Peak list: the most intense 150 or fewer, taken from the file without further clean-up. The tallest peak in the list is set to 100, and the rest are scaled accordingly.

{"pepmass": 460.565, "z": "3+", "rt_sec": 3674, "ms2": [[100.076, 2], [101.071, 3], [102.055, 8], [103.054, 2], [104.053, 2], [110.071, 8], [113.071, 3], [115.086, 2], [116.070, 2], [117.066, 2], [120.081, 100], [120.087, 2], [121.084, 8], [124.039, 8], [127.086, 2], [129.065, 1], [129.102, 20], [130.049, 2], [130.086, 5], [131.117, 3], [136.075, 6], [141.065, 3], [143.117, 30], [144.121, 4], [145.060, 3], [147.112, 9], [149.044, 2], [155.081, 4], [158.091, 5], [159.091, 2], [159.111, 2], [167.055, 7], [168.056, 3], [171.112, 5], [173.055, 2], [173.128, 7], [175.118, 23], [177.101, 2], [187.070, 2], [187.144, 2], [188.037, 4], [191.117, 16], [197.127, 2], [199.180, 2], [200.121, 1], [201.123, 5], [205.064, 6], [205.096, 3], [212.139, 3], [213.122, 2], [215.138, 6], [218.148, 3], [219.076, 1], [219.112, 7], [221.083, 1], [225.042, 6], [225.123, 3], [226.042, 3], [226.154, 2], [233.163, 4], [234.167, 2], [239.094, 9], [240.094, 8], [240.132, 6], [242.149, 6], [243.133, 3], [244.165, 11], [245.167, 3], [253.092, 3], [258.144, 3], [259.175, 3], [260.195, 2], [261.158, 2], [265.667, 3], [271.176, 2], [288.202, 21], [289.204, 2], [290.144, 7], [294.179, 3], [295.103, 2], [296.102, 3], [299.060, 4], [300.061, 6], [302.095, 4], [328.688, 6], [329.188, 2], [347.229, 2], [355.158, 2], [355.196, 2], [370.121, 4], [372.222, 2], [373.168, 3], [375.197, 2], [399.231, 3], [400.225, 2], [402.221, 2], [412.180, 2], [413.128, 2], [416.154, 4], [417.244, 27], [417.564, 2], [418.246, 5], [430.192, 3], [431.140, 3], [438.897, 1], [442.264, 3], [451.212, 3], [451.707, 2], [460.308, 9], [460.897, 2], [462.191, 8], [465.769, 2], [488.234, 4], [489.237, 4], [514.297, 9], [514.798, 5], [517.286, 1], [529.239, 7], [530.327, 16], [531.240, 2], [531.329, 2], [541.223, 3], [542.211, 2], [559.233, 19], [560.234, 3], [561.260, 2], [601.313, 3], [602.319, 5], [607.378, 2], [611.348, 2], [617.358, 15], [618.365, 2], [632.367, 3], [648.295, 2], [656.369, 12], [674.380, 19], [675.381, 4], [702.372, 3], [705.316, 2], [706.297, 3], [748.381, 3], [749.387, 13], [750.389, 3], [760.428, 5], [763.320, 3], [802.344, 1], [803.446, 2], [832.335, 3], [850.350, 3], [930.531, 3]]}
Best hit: KEN[Deamidated]GEFGSLELR
Certainty: 99%
Mods: deamidation on N3; Formula: C59H94N16O22; Monoisotopic mass: 1378.6729 Da; Bond coverage: 10 of 11; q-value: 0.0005; Taxon: Marchantia polymorpha; Neutral mass: 1378.673 Da
Annotation: 102.06 (imm. E) | 117.07 (int. GS-CO) | 120.08 (imm. F) | 121.08 (imm. F isotope) | 145.06 (int. GS) | 158.09 (y(1)-NH3+) | 173.06 (int. N[Deamidated]G) | 173.13 (int. SL-CO) | 175.12 (y(1)+) | 177.10 (int. FG-CO) | 187.07 (int. GE) | 200.12 (y(3)-H2O++) | 201.12 (int. SL) | 205.10 (int. FG) | 215.14 (int. LE-CO) | 225.12 (int. LE-H2O) | 240.13 (b(2)-H2O+) | 243.13 (int. LE) | 258.14 (b(2)+) | 265.67 (y(4)++) | 271.18 (y(2)-NH3+) | 288.20 (y(2)+) | 289.20 (y(2)+ isotope) | 302.10 (int. EN[Deamidated]G) | 328.69 (y(6)-H2O++) | 329.19 (y(6)-H2O++ isotope) | 355.16 (b(3)-H2O+) | 373.17 (b(3)+) | 399.23 (y(3)-H2O+) | 402.22 (y(7)-H2O++) | 412.18 (b(4)-H2O+) | 417.24 (y(3)+) | 418.25 (y(3)+ isotope) | 430.19 (b(4)+) | 431.14 (int. EN[Deamidated]GE) | 530.33 (y(4)+) | 531.24 (a(5)+) | 531.33 (y(4)+ isotope) | 541.22 (b(5)-H2O+) | 542.21 (b(5)-NH3+) | 559.23 (b(5)+) | 560.23 (b(5)+ isotope) | 617.36 (y(5)+) | 618.37 (y(5)+ isotope) | 656.37 (y(6)-H2O+) | 674.38 (y(6)+) | 675.38 (y(6)+ isotope) | 706.30 (b(6)+) | 763.32 (b(7)+) | 832.34 (b(8)-H2O+) | 850.35 (b(8)+)

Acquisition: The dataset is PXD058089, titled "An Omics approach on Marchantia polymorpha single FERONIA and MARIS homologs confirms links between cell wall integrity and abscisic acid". Organism: Marchantia polymorpha. The sample: run type: fraction series; material: thallus with rhizoids; pooled conditions: Tak-1, Tak-2, Mpfer-1, Mpmri-1; extract: strong cation exchange fractionation; fraction: SCX fraction 8. Protein digestion was performed with trypsin. Acquisition details: instrument Q Exactive Plus, fragmentation HCD.